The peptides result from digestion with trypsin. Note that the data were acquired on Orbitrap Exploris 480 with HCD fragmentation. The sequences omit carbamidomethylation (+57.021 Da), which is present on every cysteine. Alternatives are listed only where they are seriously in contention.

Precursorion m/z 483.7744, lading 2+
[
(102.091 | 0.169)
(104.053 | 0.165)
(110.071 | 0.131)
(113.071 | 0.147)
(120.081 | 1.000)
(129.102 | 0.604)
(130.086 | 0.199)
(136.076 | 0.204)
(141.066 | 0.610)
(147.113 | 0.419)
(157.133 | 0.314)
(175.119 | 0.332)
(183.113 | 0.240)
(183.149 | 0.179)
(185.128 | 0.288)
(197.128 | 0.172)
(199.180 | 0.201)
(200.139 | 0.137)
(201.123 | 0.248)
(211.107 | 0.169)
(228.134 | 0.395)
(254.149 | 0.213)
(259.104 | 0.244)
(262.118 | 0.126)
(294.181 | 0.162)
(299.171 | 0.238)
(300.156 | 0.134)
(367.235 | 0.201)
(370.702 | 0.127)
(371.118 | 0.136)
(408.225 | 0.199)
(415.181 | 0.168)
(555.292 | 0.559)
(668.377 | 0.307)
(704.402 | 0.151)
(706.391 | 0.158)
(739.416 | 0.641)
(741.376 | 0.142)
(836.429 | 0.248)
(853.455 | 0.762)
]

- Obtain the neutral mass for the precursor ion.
  Using (m/z − 1.00728) × 2, the mass is 965.534 Da.

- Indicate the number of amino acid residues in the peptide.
  8 residues in total.

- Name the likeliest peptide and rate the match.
  INALFNFK, 99%

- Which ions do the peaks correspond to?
  120.081 imm. F, 129.102 y1-H2O, 130.086 y1-NH3, 147.113 y1, 157.133 internal AL-CO, 185.128 internal AL, 200.139 a2, 211.107 b2-NH3, 228.134 b2, 262.118 internal FN, 294.181 y2, 299.171 b3, 408.225 y3, 555.292 y4, 668.377 y5, 739.416 y6, 836.429 y7-NH3, 853.455 y7

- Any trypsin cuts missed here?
  No site was missed.

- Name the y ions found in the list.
  y1, y2, y3, y4, y5, y6 and y7.

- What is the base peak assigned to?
  m/z 120.081 represents imm. F, namely the immonium ion of phenylalanine.

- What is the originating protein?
  Alpha-xylosidase (yicI_3, A0A6N2V155, Bacteroides intestinalis), residues 346 to 353 (not unique: other genes encoding it, 7).